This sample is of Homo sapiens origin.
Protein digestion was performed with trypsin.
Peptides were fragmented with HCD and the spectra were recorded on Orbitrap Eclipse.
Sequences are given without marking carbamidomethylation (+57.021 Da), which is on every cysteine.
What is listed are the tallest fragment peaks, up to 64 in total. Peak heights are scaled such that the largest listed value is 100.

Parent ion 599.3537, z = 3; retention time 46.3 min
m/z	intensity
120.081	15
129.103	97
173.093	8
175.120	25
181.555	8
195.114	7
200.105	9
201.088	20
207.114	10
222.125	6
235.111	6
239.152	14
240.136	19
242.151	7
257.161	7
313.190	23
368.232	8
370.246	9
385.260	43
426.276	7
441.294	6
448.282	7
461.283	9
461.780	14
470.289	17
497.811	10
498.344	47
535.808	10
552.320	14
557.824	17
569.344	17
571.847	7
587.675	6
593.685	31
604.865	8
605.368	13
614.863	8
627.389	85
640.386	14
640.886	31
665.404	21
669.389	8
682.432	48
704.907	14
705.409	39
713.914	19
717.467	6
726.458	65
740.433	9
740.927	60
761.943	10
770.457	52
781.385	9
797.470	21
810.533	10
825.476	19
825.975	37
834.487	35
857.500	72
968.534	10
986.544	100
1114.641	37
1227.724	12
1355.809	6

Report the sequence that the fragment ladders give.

The 3+ precursor ion, m/z 599.3537, has neutral mass 1795.039 Da.

y ladder, starting at 19.018 for water plus a proton, read from the C-terminus:
y1 175.120: +156.102 = R
y3 385.260: +210.140 = possibly L/I + P (order not shown)
y4 498.344: +113.084 = L/I
y5 627.389: +129.045 = E
y6 726.458: +99.069 = V
y7 857.500: +131.042 = M
y8 986.544: +129.044 = E
y9 1114.641: +128.097 = K
y10 1227.724: +113.083 = L/I
Final y -> MH+: 568.32 = a gap of unknown composition

b ions: N-terminus first, starting mass one proton (1.007):
b2 257.161: +256.154 = possibly K + Q (order not shown)
b3 370.246: +113.085 = L/I
b5 569.344: +199.098 = possibly A + Q (order not shown)
b6 682.432: +113.088 = L/I
b7 810.533: +128.101 = K

That gives (256.154 Da)L(199.098 Da)LKEMVEL(210.140 Da)R; these steps do not settle the rest. Each L may be isoleucine.

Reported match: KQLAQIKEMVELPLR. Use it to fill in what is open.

- KQ: calculated 256.154, observed 256.154
- AQ: calculated 199.096, observed 199.098
- PL: calculated 210.137, observed 210.140
The peptide's calculated mass is 1795.039 Da.

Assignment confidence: near certain
Annotation: 175.120 y1, 385.260 y3, 498.344 y4, 627.389 y5, 726.458 y6, 857.500 y7, 986.544 y8, 1114.641 y9, 557.824 y9^2, 1227.724 y10, 713.914 y12^2, 770.457 y13^2, 834.487 y14^2, 257.161 b2, 370.246 b3, 569.344 b5, 682.432 b6, 810.533 b7, 470.289 b8^2, 535.808 b9^2, 368.232 y3-NH3, 968.534 y8-H2O, 669.389 y11-H2O^2, 704.907 y12-H2O^2, 761.943 y13-NH3^2, 825.476 y14-H2O^2, 825.975 y14-NH3^2, 239.152 b2-H2O, 240.136 b2-NH3, 120.081 b2-H2O^2, 552.320 b5-NH3, 665.404 b6-NH3, 461.283 b8-H2O^2, 461.780 b8-NH3^2, 593.685 precursor-NH3^3, 200.105 int. AQ, 242.151 int. QL, 313.190 int. QLA, 426.276 int. LAQI